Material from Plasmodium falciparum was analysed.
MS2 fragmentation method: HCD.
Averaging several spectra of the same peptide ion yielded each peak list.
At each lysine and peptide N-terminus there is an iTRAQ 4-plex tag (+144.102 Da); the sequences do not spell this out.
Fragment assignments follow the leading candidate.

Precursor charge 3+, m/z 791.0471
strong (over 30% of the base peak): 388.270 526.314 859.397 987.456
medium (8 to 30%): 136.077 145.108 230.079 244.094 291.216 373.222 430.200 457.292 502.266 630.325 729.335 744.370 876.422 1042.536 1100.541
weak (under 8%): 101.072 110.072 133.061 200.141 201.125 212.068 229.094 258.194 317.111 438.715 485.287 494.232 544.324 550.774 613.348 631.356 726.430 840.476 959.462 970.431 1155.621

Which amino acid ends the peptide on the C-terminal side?
K, lysine.

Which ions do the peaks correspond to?
y1 +K (291.216), y2 +P (388.270), y5 +SSS[+79.9663] (729.335), b1 +I (258.194), b2 +D (373.222), b3 +E (502.266), b4 +Q (630.325), b5 +N (744.370), b6 +D (859.397), b7 +Q (987.456), b8 +I (1100.541), y3-H3PO4 (457.292), y4-H3PO4 (544.324), y5-H3PO4 (631.356), b7-NH3 (970.431), a7 (959.462), int IS (201.125), int ND (230.079), int DQ (244.094), int SDN (317.111), int ISDN (430.200), Q immonium (101.072), whole tag (145.108)

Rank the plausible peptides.
1. IDEQNDQIISDNLSSS[+79.9663]PK	95%

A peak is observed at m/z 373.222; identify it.
The signal at m/z 373.222 corresponds to b2, namely the first 2 residues (ID), charge 1+.

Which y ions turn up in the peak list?
y1, y2 and y5.

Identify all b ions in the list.
b1, b2, b3, b4, b5, b6, b7 and b8.